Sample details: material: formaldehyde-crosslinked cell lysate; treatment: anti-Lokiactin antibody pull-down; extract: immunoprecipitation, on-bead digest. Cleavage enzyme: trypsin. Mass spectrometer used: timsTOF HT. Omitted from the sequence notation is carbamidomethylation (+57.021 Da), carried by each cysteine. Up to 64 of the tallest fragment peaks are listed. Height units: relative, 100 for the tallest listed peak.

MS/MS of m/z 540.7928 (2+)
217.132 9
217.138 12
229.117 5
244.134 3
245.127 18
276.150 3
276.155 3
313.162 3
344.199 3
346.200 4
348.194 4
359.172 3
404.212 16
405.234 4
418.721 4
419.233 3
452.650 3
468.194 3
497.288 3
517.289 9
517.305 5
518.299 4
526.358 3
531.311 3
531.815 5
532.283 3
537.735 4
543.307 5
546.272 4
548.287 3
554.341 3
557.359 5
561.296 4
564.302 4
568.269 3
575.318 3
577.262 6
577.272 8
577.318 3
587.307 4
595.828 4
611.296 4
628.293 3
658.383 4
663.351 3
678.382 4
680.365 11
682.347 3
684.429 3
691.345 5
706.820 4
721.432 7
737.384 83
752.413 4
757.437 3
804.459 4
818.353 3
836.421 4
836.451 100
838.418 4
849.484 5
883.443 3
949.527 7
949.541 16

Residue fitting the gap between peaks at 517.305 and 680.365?
The separation is 163.060, consistent with tyrosine (Y) at residue mass 163.063.

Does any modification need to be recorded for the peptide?
No, there is none to report.

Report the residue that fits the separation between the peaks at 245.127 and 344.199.
The gap is 99.072, which matches valine (V), residue mass 99.068.

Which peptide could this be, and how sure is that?
MLVGYLGAEK, 99%

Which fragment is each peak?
{"a2": 217.138, "b2": 245.127, "y2": 276.155, "b3": 344.199, "y4": 404.212, "y8^2+": 418.721, "y5": 517.305, "p-17^2+": 532.283, "b5-18": 546.272, "y6": 680.365, "y7": 737.384, "y8": 836.451, "y9": 949.541}